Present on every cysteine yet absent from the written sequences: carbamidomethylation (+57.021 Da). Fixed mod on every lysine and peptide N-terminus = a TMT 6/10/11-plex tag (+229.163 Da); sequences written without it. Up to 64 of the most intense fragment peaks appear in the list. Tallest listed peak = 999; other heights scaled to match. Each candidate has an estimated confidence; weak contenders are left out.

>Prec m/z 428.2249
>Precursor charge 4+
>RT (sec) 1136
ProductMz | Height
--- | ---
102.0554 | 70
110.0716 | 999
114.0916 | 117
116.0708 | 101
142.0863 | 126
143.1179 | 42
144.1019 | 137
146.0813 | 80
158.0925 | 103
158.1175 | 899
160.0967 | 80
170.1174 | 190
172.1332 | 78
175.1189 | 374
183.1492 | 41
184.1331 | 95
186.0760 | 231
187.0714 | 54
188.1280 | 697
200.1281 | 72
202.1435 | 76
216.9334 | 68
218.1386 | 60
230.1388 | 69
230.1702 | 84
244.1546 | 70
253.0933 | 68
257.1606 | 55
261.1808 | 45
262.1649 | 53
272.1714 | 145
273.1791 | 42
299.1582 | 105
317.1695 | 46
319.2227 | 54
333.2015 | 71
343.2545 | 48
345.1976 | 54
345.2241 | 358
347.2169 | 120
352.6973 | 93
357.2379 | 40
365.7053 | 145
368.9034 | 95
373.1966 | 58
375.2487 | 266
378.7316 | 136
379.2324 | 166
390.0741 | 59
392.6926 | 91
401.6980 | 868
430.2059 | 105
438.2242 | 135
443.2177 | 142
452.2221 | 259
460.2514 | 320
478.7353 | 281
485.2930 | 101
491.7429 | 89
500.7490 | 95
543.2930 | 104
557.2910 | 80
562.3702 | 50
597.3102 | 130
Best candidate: DREGDTPLHDAVR
Reliability: 0.99
Alternatives: none
PTMs: only the fixed ones; Chemical formula: C68[13C]4H117N22[15N]O25; Monoisotopic mass: 1708.8696 Da; Precursor mass error: +0.6 ppm; Matched intensity: 42%; Bond coverage: 8 of 12; Residues the ladder does not order: R2-D5, A11-V12
Assigned peaks: Imm-E = 102.0554 | Imm-H = 110.0716 | y1-NH3 = 158.0925 | y1 = 175.1189 | EG internal = 187.0714 | intact tag = 230.1702 | HD internal = 253.0933 | y2-NH3 = 257.1606 | y5(2+) = 299.1582 | b1 = 345.1976 | y3 = 345.2241 | b5-H2O(2+) = 392.6926 | b5(2+) = 401.6980 | b6(2+) = 452.2221 | y4 = 460.2514 | b7-H2O(2+) = 491.7429 | b7(2+) = 500.7490 | b8(2+) = 557.2910 | y5 = 597.3102

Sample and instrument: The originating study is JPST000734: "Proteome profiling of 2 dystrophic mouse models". Sample: Mus musculus. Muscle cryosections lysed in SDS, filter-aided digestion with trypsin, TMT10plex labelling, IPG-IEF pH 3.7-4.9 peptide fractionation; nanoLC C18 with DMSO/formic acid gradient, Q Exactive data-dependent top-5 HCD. Enzyme: trypsin. Spectra from Q Exactive, fragmentation method HCD.